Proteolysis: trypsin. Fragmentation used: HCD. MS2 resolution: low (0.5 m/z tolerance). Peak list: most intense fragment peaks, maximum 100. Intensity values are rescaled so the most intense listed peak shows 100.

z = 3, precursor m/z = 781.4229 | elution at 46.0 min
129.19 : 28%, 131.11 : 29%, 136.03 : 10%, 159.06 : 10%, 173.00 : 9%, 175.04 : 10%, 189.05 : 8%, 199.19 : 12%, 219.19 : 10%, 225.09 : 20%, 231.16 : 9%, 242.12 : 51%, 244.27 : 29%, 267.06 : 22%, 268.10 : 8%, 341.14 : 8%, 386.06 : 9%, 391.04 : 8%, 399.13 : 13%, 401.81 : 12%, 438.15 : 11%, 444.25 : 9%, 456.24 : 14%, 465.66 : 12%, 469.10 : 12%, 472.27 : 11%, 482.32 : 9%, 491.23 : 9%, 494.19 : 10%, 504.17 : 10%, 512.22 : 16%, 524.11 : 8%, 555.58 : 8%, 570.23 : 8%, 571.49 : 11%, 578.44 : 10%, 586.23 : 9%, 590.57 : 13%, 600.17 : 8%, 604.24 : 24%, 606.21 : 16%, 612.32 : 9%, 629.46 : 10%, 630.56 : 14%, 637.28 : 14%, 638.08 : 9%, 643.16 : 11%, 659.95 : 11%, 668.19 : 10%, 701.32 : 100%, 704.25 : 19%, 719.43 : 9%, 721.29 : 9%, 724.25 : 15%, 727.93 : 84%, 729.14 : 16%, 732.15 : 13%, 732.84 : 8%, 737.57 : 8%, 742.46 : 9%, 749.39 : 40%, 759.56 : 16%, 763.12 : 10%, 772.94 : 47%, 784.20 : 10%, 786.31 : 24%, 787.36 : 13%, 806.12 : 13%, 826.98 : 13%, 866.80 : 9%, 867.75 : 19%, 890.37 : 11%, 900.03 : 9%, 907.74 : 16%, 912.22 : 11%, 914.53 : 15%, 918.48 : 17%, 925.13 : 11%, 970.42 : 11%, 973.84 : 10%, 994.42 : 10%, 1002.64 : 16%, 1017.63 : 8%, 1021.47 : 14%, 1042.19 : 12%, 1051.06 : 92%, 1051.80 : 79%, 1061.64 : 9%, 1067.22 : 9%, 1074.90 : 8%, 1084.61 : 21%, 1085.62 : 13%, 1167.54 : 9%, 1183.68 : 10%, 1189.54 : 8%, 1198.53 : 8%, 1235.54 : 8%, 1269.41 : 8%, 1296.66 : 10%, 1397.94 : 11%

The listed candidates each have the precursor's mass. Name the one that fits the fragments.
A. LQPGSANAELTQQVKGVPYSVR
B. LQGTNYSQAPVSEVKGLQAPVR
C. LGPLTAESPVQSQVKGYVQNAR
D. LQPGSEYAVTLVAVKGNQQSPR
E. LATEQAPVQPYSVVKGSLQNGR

D; LQPGSEYAVTLVAVKGNQQSPR.

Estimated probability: 0.99
Peak annotations: 136.03 = imm. Y, 175.04 = y1, 225.09 = b2-NH3, 242.12 = b2, 244.27 = y4²⁺, 341.14 = y3-H2O, 612.32 = b6, 701.32 = y20³⁺, 749.39 = y14²⁺, 786.31 = y7, 787.36 = y7 isotope, 914.53 = y8, 1002.64 = y19²⁺, 1051.06 = y20²⁺, 1084.61 = y10 or b21²⁺, 1183.68 = y11, 1296.66 = y12, 1397.94 = y13